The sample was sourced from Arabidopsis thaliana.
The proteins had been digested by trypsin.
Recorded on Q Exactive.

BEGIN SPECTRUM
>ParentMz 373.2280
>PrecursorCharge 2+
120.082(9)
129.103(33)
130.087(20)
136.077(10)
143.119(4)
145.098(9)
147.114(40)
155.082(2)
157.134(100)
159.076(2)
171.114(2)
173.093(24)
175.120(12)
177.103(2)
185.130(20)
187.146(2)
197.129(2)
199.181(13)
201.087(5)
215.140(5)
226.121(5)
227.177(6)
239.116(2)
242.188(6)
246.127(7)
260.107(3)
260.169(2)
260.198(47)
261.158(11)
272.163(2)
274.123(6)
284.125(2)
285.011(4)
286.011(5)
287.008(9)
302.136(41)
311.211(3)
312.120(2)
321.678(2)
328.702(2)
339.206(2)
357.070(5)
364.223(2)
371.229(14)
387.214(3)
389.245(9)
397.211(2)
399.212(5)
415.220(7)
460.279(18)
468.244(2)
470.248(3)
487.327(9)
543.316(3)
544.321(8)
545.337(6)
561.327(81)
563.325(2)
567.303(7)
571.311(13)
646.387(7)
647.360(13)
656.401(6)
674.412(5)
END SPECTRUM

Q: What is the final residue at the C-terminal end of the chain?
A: The residue is lysine (K).

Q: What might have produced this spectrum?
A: ALTAELK (prob. 0.99)

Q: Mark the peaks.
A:
157.134,a_2
561.327,y_5
260.198,y_2
302.136,int. TAE
147.114,y_1
129.103,y_1-H2O
173.093,int. TA
130.087,y_1-NH3
185.130,b_2
460.279,y_4
371.229,y_3-H2O
145.098,int. TA-CO
389.245,y_3
415.220,int. LTAE
656.401,y_6-H2O
242.188,y_2-H2O
674.412,y_6
201.087,int. AE
215.140,int. LT
543.316,y_5-H2O
272.163,y_5-H2O++
328.702,y_6-H2O++
155.082,int. TA-H2O
339.206,b_4-H2O
364.223,prec-H2O++
197.129,int. LT-H2O
284.125,int. TAE-H2O
468.244,b_5-H2O
187.146,int. LT-CO